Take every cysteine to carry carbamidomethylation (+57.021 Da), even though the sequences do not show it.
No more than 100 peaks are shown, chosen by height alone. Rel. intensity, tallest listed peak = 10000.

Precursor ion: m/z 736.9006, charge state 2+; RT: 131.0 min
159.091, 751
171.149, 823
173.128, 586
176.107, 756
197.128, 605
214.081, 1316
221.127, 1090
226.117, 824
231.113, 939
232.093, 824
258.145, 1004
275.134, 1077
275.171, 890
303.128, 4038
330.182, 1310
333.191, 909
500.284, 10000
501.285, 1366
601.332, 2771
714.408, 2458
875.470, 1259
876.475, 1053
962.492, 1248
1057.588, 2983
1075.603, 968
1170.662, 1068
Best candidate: SSGAITELLTPQQK
Chance of being right: 0.99
Modified residues: none
Calculated mass: 1471.7882 Da
Backbone bonds with an ion: 7 of 13
Measured neutral mass: 1471.787 Da
Fragment matches:
- 214.081: b3-H2O
- 226.117: internal PQ
- 232.093: b3
- 258.145: y2-NH3
- 275.134: a4
- 275.171: y2
- 303.128: b4
- 500.284: y4
- 501.285: y4 iso1
- 601.332: y5
- 714.408: y6
- 1057.588: y9
- 1170.662: y10

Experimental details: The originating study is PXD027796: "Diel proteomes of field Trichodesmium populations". Hand-picked colonies rinsed in filtered seawater, collected on 0.2 µm filters and flash frozen; SDS protein extraction, tube-gel trypsin digestion; 4 h C18 nanoLC gradient on a Q Exactive HF, MS1 m/z 380-1280, data-dependent acquisition. Experimental condition: organism: Trichodesmium; material: colonies of mixed morphology; setting: open ocean surface, subtropical Atlantic; extract: SDS protein extract, tryptic digest. Proteins were subjected to digestion with trypsin. The measurements were made on Q Exactive HF.